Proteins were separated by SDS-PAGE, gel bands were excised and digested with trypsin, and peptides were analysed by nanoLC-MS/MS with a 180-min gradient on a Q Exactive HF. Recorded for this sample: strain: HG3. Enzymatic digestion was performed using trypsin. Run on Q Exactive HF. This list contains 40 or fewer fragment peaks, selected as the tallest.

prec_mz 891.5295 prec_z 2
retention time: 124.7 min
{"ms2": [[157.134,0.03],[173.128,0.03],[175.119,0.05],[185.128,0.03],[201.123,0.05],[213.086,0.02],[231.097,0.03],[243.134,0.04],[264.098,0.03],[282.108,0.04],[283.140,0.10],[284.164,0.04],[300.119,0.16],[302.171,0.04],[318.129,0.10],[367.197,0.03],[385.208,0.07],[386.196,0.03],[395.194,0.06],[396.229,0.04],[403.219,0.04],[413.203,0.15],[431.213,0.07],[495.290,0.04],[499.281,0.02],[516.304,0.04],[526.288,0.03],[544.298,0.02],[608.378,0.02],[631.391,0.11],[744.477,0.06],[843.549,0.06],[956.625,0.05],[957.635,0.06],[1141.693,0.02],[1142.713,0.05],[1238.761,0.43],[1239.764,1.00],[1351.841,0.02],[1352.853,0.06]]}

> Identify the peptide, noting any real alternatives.
* ETSLLPGQLVLPLFVR	0.99

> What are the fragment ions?
1238.761 y(11), 300.119 b(3)-H2O, 413.203 b(4)-H2O, 631.391 y(5), 318.129 b(3), 283.140 int PGQ, 431.213 b(4), 843.549 y(7), 744.477 y(6), 957.635 y(8) iso1, 201.123 int SL, 175.119 y(1), 956.625 y(8), 495.290 int PGQLV, 403.219 a(4), 302.171 int TSL, 516.304 a(5), 231.097 b(2), 173.128 int SL-CO, 526.288 b(5)-H2O, 608.378 int PGQLVL, 213.086 b(2)-H2O, 544.298 b(5), 1351.841 y(12)

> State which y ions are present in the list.
y1, y5, y6, y7, y8, y11 and y12.

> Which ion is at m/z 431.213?
m/z 431.213 corresponds to b(4), i.e. the first 4 residues (ETSL), charge 1+.